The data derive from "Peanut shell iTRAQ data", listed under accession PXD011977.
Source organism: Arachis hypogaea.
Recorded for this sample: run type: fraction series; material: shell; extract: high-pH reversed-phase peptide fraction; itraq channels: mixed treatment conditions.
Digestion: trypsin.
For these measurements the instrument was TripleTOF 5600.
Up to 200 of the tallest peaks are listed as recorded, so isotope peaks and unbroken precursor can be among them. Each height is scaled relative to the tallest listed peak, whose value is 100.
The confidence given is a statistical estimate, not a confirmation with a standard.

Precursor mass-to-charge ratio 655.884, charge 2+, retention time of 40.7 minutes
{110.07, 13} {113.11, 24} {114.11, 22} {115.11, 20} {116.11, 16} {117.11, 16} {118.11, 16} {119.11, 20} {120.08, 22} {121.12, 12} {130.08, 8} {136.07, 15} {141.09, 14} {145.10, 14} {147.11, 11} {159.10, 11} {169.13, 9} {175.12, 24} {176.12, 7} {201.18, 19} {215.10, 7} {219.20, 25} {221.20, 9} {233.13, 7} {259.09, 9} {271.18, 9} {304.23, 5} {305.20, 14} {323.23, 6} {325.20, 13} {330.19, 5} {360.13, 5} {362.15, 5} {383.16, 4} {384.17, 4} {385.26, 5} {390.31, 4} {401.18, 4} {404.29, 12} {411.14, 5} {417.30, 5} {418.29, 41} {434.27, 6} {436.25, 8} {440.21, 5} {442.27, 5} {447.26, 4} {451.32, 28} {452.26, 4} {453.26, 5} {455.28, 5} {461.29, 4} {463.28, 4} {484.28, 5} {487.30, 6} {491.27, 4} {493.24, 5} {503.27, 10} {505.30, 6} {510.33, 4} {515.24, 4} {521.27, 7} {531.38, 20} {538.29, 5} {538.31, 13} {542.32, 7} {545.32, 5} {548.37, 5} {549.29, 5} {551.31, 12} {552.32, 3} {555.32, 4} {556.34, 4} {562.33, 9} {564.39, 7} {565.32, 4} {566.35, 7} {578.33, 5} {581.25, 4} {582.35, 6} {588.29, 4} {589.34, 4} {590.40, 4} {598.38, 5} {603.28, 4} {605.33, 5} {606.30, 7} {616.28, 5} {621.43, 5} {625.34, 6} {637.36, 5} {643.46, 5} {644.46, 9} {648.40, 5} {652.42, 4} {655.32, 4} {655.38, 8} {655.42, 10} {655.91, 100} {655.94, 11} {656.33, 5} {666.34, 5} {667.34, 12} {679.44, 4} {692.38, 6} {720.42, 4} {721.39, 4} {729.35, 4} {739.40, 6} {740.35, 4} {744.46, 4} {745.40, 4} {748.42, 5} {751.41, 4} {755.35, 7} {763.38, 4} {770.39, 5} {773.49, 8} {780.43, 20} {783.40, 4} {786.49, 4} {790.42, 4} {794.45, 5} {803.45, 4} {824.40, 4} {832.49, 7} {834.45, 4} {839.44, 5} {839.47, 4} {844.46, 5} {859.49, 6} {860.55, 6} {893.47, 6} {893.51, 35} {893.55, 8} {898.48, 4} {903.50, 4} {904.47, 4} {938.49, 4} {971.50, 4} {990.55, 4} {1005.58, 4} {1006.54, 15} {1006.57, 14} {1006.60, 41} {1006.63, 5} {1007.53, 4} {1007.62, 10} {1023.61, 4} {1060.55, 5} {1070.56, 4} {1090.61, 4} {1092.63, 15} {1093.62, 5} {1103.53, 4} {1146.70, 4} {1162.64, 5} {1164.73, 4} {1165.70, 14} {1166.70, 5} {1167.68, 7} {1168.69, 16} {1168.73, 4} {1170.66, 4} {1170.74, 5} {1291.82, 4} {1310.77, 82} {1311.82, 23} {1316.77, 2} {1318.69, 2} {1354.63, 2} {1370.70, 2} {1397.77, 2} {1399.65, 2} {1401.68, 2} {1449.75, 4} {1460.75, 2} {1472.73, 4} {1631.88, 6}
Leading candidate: (+304.21)-LLIESYLR (0.99)
Mods: an iTRAQ 8-plex tag on the N-terminus; Calculated mass: 1309.7912 Da; Backbone bonds with an ion: 7 of 7; Protein match: Pentatricopeptide repeat-containing protein (Ahy_B09g096424, A0A444XKH5); Taxon: Arachis hypogaea; Precursor neutral mass: 1309.753 Da; Order taken from the database: none
Marked peaks:
reporter: 113.11
reporter: 114.11
reporter: 115.11
reporter: 116.11
reporter: 117.11
reporter: 118.11
reporter: 119.11
reporter: 121.12
immonium Y: 136.07
y1: 175.12
y1 isotope: 176.12
y2-NH3: 271.18
a1: 390.31
b1: 418.29
y7(2+): 447.26
y4-NH3: 521.27
b2: 531.38
y4: 538.29
b3: 644.46
prec(2+): 655.91
y5: 667.34
y6-NH3: 763.38
b4: 773.49
y6: 780.43
b5: 860.55
y7: 893.51
b6-H2O: 1005.58
b6: 1023.61